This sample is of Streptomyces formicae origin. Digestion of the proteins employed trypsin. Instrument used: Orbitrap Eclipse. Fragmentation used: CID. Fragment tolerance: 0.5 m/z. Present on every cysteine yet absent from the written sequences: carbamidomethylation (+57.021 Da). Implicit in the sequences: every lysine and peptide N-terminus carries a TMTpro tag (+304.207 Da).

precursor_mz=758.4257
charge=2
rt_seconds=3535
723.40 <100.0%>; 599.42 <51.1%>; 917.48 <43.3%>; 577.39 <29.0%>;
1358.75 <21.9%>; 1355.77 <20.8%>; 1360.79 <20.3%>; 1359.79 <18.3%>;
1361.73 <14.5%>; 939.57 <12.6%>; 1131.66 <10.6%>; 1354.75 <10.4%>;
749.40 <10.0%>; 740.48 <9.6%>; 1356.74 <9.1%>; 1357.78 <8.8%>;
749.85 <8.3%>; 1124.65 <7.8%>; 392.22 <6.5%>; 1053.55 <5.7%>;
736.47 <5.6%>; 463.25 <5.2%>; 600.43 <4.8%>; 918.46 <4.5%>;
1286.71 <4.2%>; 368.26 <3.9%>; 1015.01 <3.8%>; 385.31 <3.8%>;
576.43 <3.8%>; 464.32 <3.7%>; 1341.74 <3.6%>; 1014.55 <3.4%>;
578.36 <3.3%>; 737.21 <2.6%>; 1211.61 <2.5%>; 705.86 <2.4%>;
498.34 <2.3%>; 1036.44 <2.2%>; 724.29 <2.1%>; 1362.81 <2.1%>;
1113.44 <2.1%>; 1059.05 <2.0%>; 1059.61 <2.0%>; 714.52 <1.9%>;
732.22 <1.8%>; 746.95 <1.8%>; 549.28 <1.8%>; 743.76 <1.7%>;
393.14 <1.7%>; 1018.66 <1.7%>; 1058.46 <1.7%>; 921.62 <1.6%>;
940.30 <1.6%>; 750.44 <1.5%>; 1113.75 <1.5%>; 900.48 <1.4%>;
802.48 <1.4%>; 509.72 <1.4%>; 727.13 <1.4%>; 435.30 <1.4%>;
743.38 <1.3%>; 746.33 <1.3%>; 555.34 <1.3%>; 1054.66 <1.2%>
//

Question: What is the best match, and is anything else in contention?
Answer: SANPQDTLPIR
Certainty: 99%

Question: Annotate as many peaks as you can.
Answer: 368.26 [y3-17] | 385.31 [y3] | 392.22 [b1] | 393.14 [b1 13C] | 463.25 [b2] | 498.34 [y4] | 577.39 [b3] | 578.36 [b3 13C] | 599.42 [y5] | 600.43 [y5 13C] | 749.40 [precursor-18^2+] | 802.48 [b5] | 917.48 [b6] | 918.46 [b6 13C] | 939.57 [y8] | 1053.55 [y9] | 1054.66 [y9 13C] | 1124.65 [y10] | 1131.66 [b8] | 1211.61 [b9-17] | 1341.74 [b10]

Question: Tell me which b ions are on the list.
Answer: b1, b2, b3, b5, b6, b8 and b10.